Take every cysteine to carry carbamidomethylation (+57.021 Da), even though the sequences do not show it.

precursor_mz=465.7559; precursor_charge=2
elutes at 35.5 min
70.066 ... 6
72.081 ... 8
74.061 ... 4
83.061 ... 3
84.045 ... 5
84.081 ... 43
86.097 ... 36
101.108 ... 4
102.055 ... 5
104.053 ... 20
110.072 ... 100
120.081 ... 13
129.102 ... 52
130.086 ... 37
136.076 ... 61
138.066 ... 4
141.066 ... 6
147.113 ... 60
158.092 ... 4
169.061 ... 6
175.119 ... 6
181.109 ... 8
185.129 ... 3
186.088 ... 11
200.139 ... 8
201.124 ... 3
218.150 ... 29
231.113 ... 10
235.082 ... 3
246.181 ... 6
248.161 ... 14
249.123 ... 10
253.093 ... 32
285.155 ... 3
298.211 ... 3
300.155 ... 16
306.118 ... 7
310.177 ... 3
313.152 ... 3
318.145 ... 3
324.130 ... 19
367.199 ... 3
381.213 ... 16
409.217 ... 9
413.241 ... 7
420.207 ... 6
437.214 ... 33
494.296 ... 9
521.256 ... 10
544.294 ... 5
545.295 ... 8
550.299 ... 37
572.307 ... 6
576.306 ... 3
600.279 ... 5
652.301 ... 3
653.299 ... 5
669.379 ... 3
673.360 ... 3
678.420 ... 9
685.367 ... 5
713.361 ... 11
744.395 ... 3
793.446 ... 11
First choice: HDAILYAK
Confidence in the match: near certain, 99%
Modified residues: none | Cleavages seen: 7 of 7 | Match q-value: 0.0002 | Protein: YARHG domain-containing protein (PBR_0857, D8E0N2) | Neutral mass: 929.497 Da
Fragment matches: 147.113 = y1; 218.150 = y2; 381.213 = y3; 494.296 = y4; 678.420 = y6; 793.446 = y7; 253.093 = b2; 324.130 = b3; 437.214 = b4; 550.299 = b5; 713.361 = b6; 129.102 = y1-H2O; 130.086 = y1-NH3; 200.139 = y2-H2O; 201.124 = y2-NH3; 235.082 = b2-H2O; 306.118 = b3-H2O; 409.217 = a4; 685.367 = a6; 185.129 = int. AI; 298.211 = int. AIL; 300.155 = int. DAI; 413.241 = int. DAIL; 84.081 = imm K-NH3; 86.097 = imm L/I; 101.108 = imm K; 110.072 = imm H; 136.076 = imm Y

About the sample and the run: The sample was prepared from Segatella baroniae B14. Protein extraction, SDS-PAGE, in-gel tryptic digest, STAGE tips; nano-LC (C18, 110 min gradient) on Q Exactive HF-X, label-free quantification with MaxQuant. Sample details: strain: B14; material: cells; medium: M2-B. Proteolysis was carried out with trypsin. Fragmentation technique: HCD.